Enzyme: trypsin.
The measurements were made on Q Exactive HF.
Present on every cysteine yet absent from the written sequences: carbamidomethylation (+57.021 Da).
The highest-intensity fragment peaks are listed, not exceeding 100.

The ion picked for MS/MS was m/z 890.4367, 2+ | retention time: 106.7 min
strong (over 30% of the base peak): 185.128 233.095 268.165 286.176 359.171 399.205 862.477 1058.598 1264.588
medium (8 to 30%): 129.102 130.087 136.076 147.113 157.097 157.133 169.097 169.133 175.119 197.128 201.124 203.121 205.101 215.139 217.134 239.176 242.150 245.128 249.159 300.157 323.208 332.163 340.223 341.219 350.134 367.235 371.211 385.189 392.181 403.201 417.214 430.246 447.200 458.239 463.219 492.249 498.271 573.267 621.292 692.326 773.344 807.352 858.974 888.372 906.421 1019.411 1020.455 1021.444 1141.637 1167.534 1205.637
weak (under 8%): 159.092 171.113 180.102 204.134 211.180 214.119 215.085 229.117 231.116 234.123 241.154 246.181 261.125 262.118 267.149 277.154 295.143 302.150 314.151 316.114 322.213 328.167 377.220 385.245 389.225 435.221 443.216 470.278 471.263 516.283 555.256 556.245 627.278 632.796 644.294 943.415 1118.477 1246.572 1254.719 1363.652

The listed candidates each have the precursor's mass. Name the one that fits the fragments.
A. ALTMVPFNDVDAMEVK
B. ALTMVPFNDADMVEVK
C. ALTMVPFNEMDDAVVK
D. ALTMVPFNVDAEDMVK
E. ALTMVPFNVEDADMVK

Chosen: D (ALTMVPFNVDAEDMVK).

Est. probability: 99%
Assignments: y1 +K (147.113) | y2 +V (246.181) | y3 +M (377.220) | y4 +D (492.249) | y5 +E (621.292) | y6 +A (692.326) | y7 +D (807.352) | y8 +V (906.421) | y9 +N (1020.455) | y10 +F (1167.534) | y11 +P (1264.588) | y11^2+ (632.796) | y12 +V (1363.652) | b2 +AL (185.128) | b3 +T (286.176) | b4 +M (417.214) | b5 +V (516.283) | y1-18 (129.102) | y1-17 (130.087) | y11-18 (1246.572) | b3-18 (268.165) | b4-18 (399.205) | b5-18 (498.271) | a2 (157.133) | internal TMV-18 (314.151) | internal DAE (316.114) | internal MVP (328.167) | internal TMV (332.163) | internal PFN (359.171) | internal VPFN (458.239) | internal PFNVD (573.267)